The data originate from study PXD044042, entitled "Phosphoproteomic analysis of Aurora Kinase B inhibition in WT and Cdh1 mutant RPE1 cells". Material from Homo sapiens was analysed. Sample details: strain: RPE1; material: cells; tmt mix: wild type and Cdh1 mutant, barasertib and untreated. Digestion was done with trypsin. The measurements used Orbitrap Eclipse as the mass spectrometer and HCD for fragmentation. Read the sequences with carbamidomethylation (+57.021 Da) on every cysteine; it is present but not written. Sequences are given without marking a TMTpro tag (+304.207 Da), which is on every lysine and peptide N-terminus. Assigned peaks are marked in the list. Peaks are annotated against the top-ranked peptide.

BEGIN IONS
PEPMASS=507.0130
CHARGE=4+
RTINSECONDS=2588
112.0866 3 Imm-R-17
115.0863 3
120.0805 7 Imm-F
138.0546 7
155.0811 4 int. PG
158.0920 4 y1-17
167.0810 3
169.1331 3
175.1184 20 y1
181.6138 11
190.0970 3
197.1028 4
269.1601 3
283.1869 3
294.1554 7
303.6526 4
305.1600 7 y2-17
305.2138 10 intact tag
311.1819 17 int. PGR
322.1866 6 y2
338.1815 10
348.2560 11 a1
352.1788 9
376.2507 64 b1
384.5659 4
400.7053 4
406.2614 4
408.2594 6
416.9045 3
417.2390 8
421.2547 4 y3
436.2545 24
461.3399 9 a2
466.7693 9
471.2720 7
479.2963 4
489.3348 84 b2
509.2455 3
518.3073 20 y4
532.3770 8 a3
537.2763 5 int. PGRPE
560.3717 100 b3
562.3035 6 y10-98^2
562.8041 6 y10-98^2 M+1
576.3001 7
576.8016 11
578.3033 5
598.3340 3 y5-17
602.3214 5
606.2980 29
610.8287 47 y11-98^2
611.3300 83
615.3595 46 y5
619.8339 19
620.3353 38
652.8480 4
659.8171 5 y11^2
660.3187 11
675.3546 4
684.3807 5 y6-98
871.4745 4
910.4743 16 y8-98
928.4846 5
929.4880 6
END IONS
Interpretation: ALAM[+15.9949]PGRPES[+79.9663]PPVFR, probability 0.99
Modified residues: oxidation on M4 and phosphorylation on S10 | Chemical formula: C81[13C]7H143N22[15N]2O26PS | Calculated mass: 2024.0239 Da | Error: -0.5 ppm | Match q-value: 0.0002 | From protein: KN motif and ankyrin repeat domain-containing protein 2 (KANK2, Q63ZY3) | Residues: 366-380 | Species: Homo sapiens | Observed mass: 2024.023 Da | Order not shown by the fragments: P5-S10